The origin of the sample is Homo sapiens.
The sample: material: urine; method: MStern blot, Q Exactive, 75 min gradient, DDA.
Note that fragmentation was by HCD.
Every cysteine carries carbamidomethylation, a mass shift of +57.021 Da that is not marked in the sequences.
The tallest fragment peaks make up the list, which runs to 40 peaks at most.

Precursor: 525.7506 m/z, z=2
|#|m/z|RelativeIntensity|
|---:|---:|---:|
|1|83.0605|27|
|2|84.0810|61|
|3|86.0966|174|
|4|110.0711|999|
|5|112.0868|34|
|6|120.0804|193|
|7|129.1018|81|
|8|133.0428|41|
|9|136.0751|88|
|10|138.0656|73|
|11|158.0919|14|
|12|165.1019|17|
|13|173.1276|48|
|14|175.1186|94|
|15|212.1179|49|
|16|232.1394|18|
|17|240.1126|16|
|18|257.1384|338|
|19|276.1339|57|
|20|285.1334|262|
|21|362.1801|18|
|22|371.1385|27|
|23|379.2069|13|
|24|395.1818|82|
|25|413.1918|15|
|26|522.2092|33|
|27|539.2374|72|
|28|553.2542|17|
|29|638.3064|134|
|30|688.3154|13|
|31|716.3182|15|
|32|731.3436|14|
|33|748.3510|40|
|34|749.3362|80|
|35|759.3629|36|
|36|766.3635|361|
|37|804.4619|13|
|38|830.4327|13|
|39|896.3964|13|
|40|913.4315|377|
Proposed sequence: HFQVCFGR - 0.99
Molecular formula: C47H67N15O11S | Precursor error: +0.1 ppm | Bond coverage: 7 of 7 | Protein: Galectin-10 (CLC, Q05315) | Protein positions: 53-60 | Organism: Homo sapiens | Measured neutral mass: 1049.487 Da
Ions assigned:
| m/z | ion |
|---|---|
| 175.1186 | y1 |
| 232.1394 | y2 |
| 379.2069 | y3 |
| 539.2374 | y4 |
| 638.3064 | y5 |
| 766.3635 | y6 |
| 913.4315 | y7 |
| 285.1334 | b2 |
| 413.1918 | b3 |
| 158.0919 | y1-NH3 |
| 362.1801 | y3-NH3 |
| 522.2092 | y4-NH3 |
| 749.3362 | y6-NH3 |
| 896.3964 | y7-NH3 |
| 395.1818 | b3-H2O |
| 257.1384 | a2 |
| 276.1339 | internal FQ |
| 110.0711 | imm(H) |
| 112.0868 | imm(R-NH3) |
| 120.0804 | imm(F) |
| 133.0428 | imm(C(cam)) |